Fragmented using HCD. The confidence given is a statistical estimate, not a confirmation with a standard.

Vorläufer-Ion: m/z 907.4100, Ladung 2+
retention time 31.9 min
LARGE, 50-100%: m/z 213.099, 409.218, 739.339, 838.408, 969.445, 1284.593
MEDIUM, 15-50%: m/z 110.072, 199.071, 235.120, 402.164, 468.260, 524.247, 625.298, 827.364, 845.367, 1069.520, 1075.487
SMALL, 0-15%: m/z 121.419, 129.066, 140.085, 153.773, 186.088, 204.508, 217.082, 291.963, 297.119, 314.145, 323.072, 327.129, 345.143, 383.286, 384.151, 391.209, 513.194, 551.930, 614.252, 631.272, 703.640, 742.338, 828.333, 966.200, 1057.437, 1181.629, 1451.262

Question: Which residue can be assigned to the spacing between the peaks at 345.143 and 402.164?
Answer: The interval measures 57.021 and matches glycine (G), residue mass 57.021.

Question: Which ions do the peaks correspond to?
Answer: y2 (213.099) | y4 (409.218) | y5 (524.247) | y6 (625.298) | y7 (739.339) | y8 (838.408) | y9 (969.445) | y12 (1284.593) | b2 (217.082) | b3 (345.143) | b4 (402.164) | b6 (631.272) | b8 (845.367) | b10 (1075.487) | y4-H2O (391.209) | b2-H2O (199.071) | b3-H2O (327.129) | b4-H2O (384.151) | b5-NH3 (513.194) | b6-NH3 (614.252) | b8-H2O (827.364) | b8-NH3 (828.333) | internal QG (186.088) | internal QGQ (314.145) | imm. H (110.072)

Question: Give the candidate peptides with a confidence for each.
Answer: DTQGQTDVMVNTDPVHG
Assignment confidence: 0.90

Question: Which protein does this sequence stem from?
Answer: KN motif and ankyrin repeat domain-containing protein 4 (KANK4, Q5T7N3), residues 405 to 421.

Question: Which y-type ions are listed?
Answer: y2, y4, y5, y6, y7, y8, y9 and y12.

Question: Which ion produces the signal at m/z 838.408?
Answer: You are looking at y8 at m/z 838.408, which corresponds to the last 8 residues (VNTDPVHG), charge 1+.

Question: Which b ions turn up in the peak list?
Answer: b2, b3, b4, b6, b8 and b10.